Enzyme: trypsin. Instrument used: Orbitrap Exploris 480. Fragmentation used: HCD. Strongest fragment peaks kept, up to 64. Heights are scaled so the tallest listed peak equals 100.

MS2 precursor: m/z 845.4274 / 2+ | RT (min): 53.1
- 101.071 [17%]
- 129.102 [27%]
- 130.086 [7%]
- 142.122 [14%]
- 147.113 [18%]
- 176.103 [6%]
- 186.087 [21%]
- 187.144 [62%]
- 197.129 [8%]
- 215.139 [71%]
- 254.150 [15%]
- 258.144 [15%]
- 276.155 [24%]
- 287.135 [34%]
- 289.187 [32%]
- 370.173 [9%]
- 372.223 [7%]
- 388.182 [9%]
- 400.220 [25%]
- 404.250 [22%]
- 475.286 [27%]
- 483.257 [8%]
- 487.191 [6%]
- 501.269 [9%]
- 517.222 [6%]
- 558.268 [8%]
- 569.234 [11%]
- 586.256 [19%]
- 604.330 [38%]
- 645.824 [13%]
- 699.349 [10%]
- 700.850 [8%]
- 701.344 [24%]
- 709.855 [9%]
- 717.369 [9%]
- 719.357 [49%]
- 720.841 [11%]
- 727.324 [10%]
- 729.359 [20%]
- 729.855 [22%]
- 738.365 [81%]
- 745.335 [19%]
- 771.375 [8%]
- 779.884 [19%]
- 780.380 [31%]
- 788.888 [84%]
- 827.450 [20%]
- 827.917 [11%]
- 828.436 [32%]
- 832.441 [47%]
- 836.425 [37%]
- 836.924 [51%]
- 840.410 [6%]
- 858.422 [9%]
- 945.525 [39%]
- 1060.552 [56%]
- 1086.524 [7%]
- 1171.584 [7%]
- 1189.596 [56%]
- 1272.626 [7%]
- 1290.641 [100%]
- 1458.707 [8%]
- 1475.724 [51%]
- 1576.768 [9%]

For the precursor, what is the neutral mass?
Evaluating 2 × (m/z − 1.00728) gives 1688.840 Da.

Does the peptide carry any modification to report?
No, none to report.

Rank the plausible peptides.
ITGQTEDLLDEAKEK
How sure: 99%

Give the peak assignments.
147.113	y1
276.155	y2
404.250	y3
475.286	y4
604.330	y5
719.357	y6
832.441	y7
945.525	y8
1060.552	y9
1189.596	y10
1290.641	y11
645.824	y11^2
709.855	y12^2
1475.724	y13
738.365	y13^2
1576.768	y14
788.888	y14^2
215.139	b2
400.220	b4
501.269	b5
745.335	b7
858.422	b8
1086.524	b10
129.102	y1-18
130.086	y1-17
258.144	y2-18
701.344	y6-18
1171.584	y10-18
1272.626	y11-18
700.850	y12-18^2
1458.707	y13-17
729.359	y13-18^2
729.855	y13-17^2
779.884	y14-18^2
780.380	y14-17^2
197.129	b2-18
254.150	b3-18
483.257	b5-18
727.324	b7-18
840.410	b8-18
699.349	b13-17^2
187.144	a2
372.223	a4
836.425	parent-18^2
836.924	parent-17^2
186.087	int. GQ
287.135	int. TGQ
388.182	int. TGQT
101.071	imm Q

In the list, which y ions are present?
y1, y2, y3, y4, y5, y6, y7, y8, y9, y10, y11, y12, y13 and y14.

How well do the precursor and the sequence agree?
The calculated m/z is 845.4307, so the error is -3.9 ppm.

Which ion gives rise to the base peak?
The peak at m/z 1290.641 is y11: the last 11 residues (TEDLLDEAKEK), charge 1+.